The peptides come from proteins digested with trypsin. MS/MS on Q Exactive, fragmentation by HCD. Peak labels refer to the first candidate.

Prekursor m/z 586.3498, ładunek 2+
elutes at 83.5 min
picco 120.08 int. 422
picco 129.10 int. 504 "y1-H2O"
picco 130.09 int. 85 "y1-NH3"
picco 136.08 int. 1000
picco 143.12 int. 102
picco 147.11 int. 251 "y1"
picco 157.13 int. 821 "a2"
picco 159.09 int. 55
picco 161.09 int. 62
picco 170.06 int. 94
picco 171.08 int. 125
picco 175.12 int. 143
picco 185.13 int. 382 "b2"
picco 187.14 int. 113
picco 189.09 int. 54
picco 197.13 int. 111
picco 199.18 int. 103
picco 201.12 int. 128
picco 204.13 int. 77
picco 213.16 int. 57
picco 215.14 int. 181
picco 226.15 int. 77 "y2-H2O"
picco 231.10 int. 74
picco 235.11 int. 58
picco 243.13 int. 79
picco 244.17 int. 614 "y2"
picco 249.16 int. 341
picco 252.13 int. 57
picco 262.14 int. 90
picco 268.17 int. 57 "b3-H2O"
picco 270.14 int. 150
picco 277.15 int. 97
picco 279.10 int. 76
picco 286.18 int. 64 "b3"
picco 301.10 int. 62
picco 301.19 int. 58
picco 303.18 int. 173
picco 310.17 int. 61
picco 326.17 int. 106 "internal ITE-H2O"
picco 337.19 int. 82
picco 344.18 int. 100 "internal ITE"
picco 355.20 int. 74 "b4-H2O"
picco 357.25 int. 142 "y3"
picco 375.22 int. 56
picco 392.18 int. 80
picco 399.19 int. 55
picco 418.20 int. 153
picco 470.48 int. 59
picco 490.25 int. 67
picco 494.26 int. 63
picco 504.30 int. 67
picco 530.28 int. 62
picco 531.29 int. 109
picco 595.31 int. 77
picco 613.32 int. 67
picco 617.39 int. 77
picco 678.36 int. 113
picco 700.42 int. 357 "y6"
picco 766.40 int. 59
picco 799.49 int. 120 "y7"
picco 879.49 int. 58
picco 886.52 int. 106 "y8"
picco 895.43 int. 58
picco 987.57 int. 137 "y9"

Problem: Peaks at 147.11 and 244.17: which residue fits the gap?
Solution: Gap: 97.06 | Match: proline (P) | Residue mass: 97.05

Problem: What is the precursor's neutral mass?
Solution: Using (m/z − 1.00728) × 2, the mass is 1170.685 Da.

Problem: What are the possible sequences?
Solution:
* ALTSVITELPK (prob. 0.99)